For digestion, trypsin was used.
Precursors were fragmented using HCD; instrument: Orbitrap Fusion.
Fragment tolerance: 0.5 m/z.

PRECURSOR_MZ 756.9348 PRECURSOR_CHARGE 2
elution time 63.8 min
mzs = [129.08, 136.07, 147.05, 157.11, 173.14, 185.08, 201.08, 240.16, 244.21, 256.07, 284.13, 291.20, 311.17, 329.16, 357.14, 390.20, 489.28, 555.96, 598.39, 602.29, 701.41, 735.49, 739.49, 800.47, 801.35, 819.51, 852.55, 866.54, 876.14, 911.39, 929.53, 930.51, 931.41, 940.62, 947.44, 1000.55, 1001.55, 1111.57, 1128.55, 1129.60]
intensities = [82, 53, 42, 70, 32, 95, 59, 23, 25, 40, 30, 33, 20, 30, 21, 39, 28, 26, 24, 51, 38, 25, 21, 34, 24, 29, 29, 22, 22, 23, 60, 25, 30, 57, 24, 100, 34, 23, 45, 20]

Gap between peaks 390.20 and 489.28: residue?
A residue mass of 99.07, that of valine (V), matches the observed gap of 99.08.

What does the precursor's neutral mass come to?
(m/z − 1.00728) × 2 = 1511.855 Da.

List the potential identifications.
ALAEQAEVVLVVGSK
Estimated confidence: secure, 99%

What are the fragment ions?
| m/z | ion |
|---|---|
| 129.08 | y(1)-18 |
| 147.05 | y(1) |
| 157.11 | a(2) |
| 185.08 | b(2) |
| 256.07 | b(3) |
| 291.20 | y(3) |
| 357.14 | a(4) |
| 390.20 | y(4) |
| 489.28 | y(5) |
| 555.96 | y(11)-18(2+) |
| 602.29 | y(6) |
| 701.41 | y(7) |
| 800.47 | y(8) |
| 911.39 | b(9) |
| 929.53 | y(9) |
| 930.51 | y(9) 13C |
| 1000.55 | y(10) |
| 1001.55 | y(10) 13C |
| 1111.57 | y(11)-17 |
| 1128.55 | y(11) |
| 1129.60 | y(11) 13C |